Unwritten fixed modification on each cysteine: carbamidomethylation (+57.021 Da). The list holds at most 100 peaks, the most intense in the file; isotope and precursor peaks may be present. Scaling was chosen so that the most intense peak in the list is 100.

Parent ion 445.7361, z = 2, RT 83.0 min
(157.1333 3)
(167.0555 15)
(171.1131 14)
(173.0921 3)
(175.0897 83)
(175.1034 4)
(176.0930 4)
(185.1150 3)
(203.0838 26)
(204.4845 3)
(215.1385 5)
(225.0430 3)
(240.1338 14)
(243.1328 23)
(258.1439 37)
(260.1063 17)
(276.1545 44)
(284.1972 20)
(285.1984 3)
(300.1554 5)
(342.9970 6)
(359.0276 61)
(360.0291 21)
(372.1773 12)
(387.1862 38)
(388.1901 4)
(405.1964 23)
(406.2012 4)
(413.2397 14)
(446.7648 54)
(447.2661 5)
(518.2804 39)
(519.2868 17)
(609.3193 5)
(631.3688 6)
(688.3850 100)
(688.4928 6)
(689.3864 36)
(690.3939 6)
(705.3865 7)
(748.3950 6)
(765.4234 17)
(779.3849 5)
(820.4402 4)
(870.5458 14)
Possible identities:
- AMGILEEK (prob. 99%)
Modified residues: none | Precursor mass error: -0.3 ppm | Bonds covered: 5 of 7 | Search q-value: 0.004 | Peptide ends: one end was not made by the enzyme | Residues the ladder does not order: A1-M2, E7-K8
Peak assignments:
171.11: GI internal
175.09: a2
176.09: a2 M+1
203.08: b2
215.14: LE-CO internal
243.13: LE internal
258.14: y2-H2O
260.11: b3
276.15: y2
284.20: GIL internal
285.20: GIL internal M+1
372.18: LEE internal
387.19: y3-H2O
388.19: y3-H2O M+1
405.20: y3
406.20: y3 M+1
413.24: GILE internal
518.28: y4
519.29: y4 M+1
631.37: y5
688.39: y6
689.39: y6 M+1
690.39: y6 M+2

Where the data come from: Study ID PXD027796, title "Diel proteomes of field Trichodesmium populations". For digestion, trypsin was used. Source instrument: Q Exactive HF.